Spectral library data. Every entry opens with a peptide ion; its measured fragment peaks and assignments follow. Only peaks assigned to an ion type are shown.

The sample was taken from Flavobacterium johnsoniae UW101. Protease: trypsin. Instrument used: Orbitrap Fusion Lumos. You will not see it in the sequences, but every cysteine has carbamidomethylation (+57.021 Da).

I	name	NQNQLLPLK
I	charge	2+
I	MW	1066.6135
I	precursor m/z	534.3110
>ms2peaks
129.101[100] = y1-H2O, 130.085[15] = y1-NH3, 147.112[34] = y1, 226.081[10] = b2-NH3, 243.107[13] = b2, 260.195[10] = y2, 356.190[10] = int NQL, 357.248[59] = y3, 470.332[13] = y4, 825.513[8] = y7
END
Confidence: firm

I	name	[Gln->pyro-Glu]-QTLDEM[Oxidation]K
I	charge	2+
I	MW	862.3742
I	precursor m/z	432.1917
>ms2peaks
102.054[10] = E immonium, 129.101[66] = y1-H2O, 130.085[34] = y1-NH3, 147.112[52] = y1, 185.091[57] = a2, 213.086[100] = b2, 294.143[4] = y2, 298.175[5] = a3, 326.170[38] = b3, 392.110[13] = int DEM[Oxidation]
400.193[15] = parent-CH4SO++, 441.195[5] = b4, 474.216[29] = y4-CH4SO, 538.214[20] = y4, 587.300[54] = y5-CH4SO, 651.298[35] = y5
END
Confidence: firm

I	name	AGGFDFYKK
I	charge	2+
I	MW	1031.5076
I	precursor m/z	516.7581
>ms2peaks
101.070[19] = a2, 120.080[84] = F immonium, 129.065[48] = b2, 129.101[61] = y1-H2O, 130.085[21] = y1-NH3, 136.075[14] = Y immonium, 147.112[37] = y1, 177.101[45] = int GF-CO, 186.086[24] = b3, 205.096[12] = int GF
235.107[9] = int FD-CO, 257.196[10] = y2-H2O, 262.117[7] = int GGF, 263.101[27] = int FD, 275.207[45] = y2, 292.164[35] = int YK, 320.123[19] = int GFD, 377.144[14] = int GGFD, 410.169[7] = int FDF, 424.220[27] = y6++
426.164[8] = int DFY, 430.170[7] = b5-H2O, 438.269[33] = y3, 448.181[8] = b5, 452.730[38] = y7++, 467.190[6] = int GFDF, 481.241[62] = y8++, 585.337[58] = y4, 682.354[8] = y5-H2O, 683.343[4] = y5-NH3
700.363[100] = y5, 847.431[27] = y6, 904.451[46] = y7, 943.464[5] = y8-H2O, 961.473[61] = y8
END
Confidence: firm

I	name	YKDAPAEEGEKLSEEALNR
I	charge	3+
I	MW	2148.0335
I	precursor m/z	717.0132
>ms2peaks
159.075[4] = int DA-CO, 169.096[17] = int AP, 175.118[10] = y1, 187.070[6] = int DA, 240.133[6] = int APA, 275.137[10] = b2-NH3, 284.122[8] = int DAP, 289.160[4] = y2, 292.164[20] = b2, 298.138[26] = int PAE
315.164[10] = int KDA, 402.244[7] = y3, 407.190[14] = b3, 427.180[17] = int PAEE, 473.280[21] = y4, 478.225[7] = b4, 484.200[6] = int PAEEG, 530.289[5] = y9++, 602.322[20] = y5, 613.241[11] = int PAEEGE
623.320[5] = y11++, 662.660[10] = y18+++, 678.838[4] = y12-H2O++, 687.840[6] = y12++, 731.363[17] = y6, 743.359[6] = y13-H2O++, 743.860[7] = y13-H2O++ iso1, 752.362[12] = y13++, 787.881[13] = y14++, 801.372[4] = y7-NH3
818.394[90] = y7, 827.402[6] = y15-H2O++, 827.899[7] = y15-NH3++, 836.407[100] = y15++, 862.926[4] = y16-H2O++, 871.925[33] = y16++, 920.438[4] = y17-H2O++, 920.928[6] = y17-NH3++, 929.437[49] = y17++, 931.477[64] = y8
1059.571[29] = y9, 1090.464[5] = b10, 1188.615[8] = y10, 1245.631[32] = y11, 1356.670[4] = y12-H2O, 1357.663[4] = y12-H2O iso1, 1374.674[21] = y12, 1503.715[8] = y13, 1574.753[7] = y14
END
Confidence: firm